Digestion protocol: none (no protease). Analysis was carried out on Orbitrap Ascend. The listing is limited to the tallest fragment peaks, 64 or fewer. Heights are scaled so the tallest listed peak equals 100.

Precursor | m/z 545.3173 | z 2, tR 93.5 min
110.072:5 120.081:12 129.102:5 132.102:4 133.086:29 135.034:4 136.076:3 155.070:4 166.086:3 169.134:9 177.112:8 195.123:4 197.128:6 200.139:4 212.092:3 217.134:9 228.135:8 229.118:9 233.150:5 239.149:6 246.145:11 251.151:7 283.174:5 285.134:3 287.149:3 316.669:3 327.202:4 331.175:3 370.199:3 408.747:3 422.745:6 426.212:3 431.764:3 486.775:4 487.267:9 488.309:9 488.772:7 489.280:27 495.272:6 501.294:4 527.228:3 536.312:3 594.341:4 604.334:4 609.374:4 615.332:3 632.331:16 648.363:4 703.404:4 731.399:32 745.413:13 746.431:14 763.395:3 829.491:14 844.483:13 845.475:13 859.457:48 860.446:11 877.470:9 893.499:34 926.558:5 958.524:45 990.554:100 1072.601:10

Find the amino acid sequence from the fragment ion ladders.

The precursor appears at m/z 545.3173 with charge 2+; its neutral mass is 1088.620 Da.

y series, C-terminal residue first, counted from water plus a proton (19.018):
y1 132.102: +113.084 = L/I
y2 246.145: +114.043 = N
y 609.374: +363.229 = a gap (residues unknown)
y 746.431: +137.057 = H
y 893.499: +147.068 = F
y 990.554: +97.055 = P
Step from the last y ion to MH+: 99.07 = V

b ladder, starting at 1.007 for a proton, read from the N-terminus:
b2 197.128: +196.121 = a mass that would fit P + V
b 594.341: +397.213 = a gap (residues unknown)
b 731.399: +137.058 = H
b 844.483: +113.084 = L/I
b 958.524: +114.041 = N
What is left from the last b ion to MH+ less water: 113.09 = L/I

Joining the ladders at b 594.341 and y 609.374: 113.08 = L/I

VPFHLHINL is the matched peptide, and its calculated mass is 1088.613 Da. The masses do not tell L from I, so that choice is not read from the ladders.

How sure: 90%
Peak identities: 132.102 (y_1) | 246.145 (y_2) | 609.374 (y_5) | 746.431 (y_6) | 893.499 (y_7) | 990.554 (y_8) | 197.128 (b_2) | 594.341 (b_5) | 731.399 (b_6) | 844.483 (b_7) | 422.745 (b_7++) | 958.524 (b_8) | 228.135 (y_2-H2O) | 229.118 (y_2-NH3) | 487.267 (y_8-NH3++) | 169.134 (a_2) | 703.404 (a_6) | 536.312 (prec-H2O++) | 251.151 (internal HL) | 285.134 (internal FH) | 495.272 (internal PFHL) | 501.294 (internal HLHI) | 632.331 (internal PFHLH) | 745.413 (internal PFHLHI) | 110.072 (imm(H)) | 120.081 (imm(F))